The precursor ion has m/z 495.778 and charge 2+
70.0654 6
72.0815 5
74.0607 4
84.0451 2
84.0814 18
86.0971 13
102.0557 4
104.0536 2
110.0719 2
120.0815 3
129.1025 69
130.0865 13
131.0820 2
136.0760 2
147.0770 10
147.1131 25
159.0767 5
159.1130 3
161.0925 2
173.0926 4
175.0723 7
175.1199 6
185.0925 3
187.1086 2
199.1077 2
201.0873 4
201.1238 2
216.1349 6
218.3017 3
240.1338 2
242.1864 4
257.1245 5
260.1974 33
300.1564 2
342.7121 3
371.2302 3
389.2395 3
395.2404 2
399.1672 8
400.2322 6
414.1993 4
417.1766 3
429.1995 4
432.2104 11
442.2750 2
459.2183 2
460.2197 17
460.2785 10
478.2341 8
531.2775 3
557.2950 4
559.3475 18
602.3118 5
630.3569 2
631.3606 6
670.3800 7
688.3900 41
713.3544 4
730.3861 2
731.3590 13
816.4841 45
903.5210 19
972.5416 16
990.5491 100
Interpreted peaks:
72.0815: imm. V
84.0451: imm. E-H2O
84.0814: imm. K-NH3
86.0971: imm. L/I
102.0557: imm. E
129.1025: y1-H2O
130.0865: y1-NH3
147.0770: a2
147.1131: y1
173.0926: int(AE-CO)
175.0723: b2
201.0873: int(AE)
216.1349: int(SK)
242.1864: y2-H2O
260.1974: y2
300.1564: int(EVA)
371.2302: y3-H2O
389.2395: y3
400.2322: y7-NH3^2
414.1993: b4-H2O
429.1995: int(EVAE)
432.2104: b4
460.2785: y4
531.2775: b5
559.3475: y5
602.3118: b6
670.3800: y6-H2O
688.3900: y6
713.3544: b7-H2O
731.3590: b7
816.4841: y7
903.5210: y8
990.5491: precursor
Matches:
1) SSKEVAELK (99%)
Formula: C42H75N11O16
Share of listed intensity explained: 80%
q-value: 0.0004
Source protein: Mitotic spindle assembly checkpoint protein MAD1 (MAD1L1, Q9Y6D9)
Protein positions: 597-605
Protein's organism: Homo sapiens
Neutral mass: 989.541 Da
Order not fixed by the main ion series: none

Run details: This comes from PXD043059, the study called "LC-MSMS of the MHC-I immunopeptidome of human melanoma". Derived from Homo sapiens. The sample: extract: MHC class I immunoprecipitated peptides. Keep in mind that nobody digested this sample with a protease before measuring it. The instrument was orbitrap.